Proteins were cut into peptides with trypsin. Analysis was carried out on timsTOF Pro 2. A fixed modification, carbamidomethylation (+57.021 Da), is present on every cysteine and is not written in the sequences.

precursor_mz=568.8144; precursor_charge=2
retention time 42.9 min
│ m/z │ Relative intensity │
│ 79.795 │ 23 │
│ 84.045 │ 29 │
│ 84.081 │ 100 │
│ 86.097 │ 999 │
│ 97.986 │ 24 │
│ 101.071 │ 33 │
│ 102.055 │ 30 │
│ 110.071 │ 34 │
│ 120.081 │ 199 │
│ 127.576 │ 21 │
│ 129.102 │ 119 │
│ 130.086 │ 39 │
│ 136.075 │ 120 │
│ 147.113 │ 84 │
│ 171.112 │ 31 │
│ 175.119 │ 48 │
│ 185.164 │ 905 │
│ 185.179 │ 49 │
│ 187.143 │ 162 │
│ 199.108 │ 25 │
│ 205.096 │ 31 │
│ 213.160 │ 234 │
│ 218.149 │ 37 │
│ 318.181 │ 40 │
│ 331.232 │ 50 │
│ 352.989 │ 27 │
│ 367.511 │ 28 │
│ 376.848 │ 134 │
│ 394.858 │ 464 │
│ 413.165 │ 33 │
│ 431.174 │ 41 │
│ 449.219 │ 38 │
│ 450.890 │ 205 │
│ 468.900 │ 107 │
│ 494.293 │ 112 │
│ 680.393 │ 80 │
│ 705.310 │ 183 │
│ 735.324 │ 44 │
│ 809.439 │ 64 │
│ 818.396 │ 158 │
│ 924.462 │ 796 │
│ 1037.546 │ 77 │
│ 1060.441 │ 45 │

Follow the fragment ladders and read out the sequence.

Since the precursor at m/z 568.8144 has charge 2+, its neutral mass is 1135.614 Da.

The y-ion series, read from the C-terminus, with a start of 19.018 (water plus a proton):
y1 147.113: +128.095 = K
y2 218.149: +71.036 = A
y3 331.232: +113.083 = L/I
y4 494.293: +163.061 = Y
y6 680.393: +186.100 = a gap (could be S + V, in either order)
y7 809.439: +129.046 = E
y8 924.462: +115.023 = D
y9 1037.546: +113.084 = L/I
MH+ minus the last y ion: 99.08 = V

From these steps alone: VLDE(186.100 Da)YLAK. Read L as L or I.

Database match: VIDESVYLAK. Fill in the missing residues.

186.100 = SV (calculated 186.100)
Peptide mass: 1135.612 Da (calculated).

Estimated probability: 99%
Matched peaks:
147.113 y1+
218.149 y2+
331.232 y3+
494.293 y4+
680.393 y6+
809.439 y7+
924.462 y8+
1037.546 y9+
213.160 b2+
129.102 y1-H2O+
130.086 y1-NH3+
185.164 a2+
431.174 int(DESV)
84.045 immonium E-H2O
84.081 immonium K-NH3
86.097 immonium L/I
102.055 immonium E
136.075 immonium Y